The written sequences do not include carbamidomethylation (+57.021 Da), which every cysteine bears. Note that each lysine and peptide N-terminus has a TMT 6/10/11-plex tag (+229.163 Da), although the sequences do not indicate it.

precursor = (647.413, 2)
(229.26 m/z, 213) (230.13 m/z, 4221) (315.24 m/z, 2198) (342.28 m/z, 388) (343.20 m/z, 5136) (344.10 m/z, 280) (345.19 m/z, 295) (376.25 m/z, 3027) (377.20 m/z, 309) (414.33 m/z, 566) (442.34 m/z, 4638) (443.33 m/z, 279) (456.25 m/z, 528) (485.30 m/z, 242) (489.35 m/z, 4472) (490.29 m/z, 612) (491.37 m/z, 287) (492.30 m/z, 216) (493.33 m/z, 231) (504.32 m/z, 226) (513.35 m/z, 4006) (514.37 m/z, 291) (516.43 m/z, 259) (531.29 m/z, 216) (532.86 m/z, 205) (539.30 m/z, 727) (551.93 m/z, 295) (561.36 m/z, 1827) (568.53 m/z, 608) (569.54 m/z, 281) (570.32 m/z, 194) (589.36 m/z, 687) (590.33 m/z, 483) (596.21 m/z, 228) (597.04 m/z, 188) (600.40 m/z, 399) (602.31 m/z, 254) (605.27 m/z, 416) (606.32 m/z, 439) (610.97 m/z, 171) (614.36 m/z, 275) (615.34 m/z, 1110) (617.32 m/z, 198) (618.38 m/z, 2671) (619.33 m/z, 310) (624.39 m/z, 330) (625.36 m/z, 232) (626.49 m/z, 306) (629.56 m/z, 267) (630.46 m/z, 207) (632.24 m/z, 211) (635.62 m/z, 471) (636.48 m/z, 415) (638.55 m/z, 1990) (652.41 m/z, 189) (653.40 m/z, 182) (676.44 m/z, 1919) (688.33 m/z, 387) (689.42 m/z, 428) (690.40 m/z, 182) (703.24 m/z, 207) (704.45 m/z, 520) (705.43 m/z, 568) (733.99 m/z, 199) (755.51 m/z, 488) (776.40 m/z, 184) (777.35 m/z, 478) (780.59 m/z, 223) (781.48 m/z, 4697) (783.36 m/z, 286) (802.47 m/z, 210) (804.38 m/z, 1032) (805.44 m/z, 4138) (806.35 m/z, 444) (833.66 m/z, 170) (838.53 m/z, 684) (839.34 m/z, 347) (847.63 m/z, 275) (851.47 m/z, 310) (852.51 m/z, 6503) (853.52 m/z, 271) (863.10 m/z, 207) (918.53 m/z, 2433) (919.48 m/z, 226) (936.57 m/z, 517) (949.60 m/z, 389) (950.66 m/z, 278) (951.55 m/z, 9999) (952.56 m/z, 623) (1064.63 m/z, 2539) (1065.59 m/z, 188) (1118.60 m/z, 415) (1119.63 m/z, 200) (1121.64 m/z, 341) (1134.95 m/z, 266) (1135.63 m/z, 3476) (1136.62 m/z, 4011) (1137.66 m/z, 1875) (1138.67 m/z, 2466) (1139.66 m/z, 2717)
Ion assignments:
315.24 a1
343.20 b1
376.25 y1
377.20 y1 iso1
414.33 a2
442.34 b2
443.33 b2 iso1
485.30 a3
489.35 y2
490.29 y2 iso1
513.35 b3
514.37 b3 iso1
600.40 y3-H2O
618.38 y3
619.33 y3 iso1
638.55 precursor-H2O++
676.44 b4
781.48 y4
805.44 b5
806.35 b5 iso1
852.51 y5
853.52 y5 iso1
918.53 b6
919.48 b6 iso1
951.55 y6
952.56 y6 iso1
Best hit: IVAYELK
Probability: 99%
Next best: none
Molecular formula: C56[13C]8H106N10[15N]2O15; Theoretical neutral mass: 1292.8110 Da; Explained intensity: 58%; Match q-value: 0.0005; Protein match: Transcription initiation factor TFIID subunit 2 (TAF2, Q6P1X5); Protein positions: 402-408; Species: Homo sapiens; Measured neutral mass: 1292.811 Da

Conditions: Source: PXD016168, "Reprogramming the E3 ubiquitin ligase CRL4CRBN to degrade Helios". Sample origin: Homo sapiens. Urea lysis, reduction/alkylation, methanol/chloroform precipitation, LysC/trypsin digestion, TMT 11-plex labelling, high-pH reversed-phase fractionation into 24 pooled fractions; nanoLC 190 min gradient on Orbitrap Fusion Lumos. Sample details: run type: fraction series; strain: Jurkat; material: cells; health: T-cell acute lymphoblastic leukemia cell line; time: 4 hours; tmt channels: vehicle (DMSO) x3, ALV1 1 µM, ALV2 1 µM; fraction: 4. Enzyme used for proteolysis: trypsin. For these measurements the instrument was Orbitrap Fusion Lumos and fragmentation was done by CID. Low-resolution MS/MS; allow 0.5 m/z on fragment masses.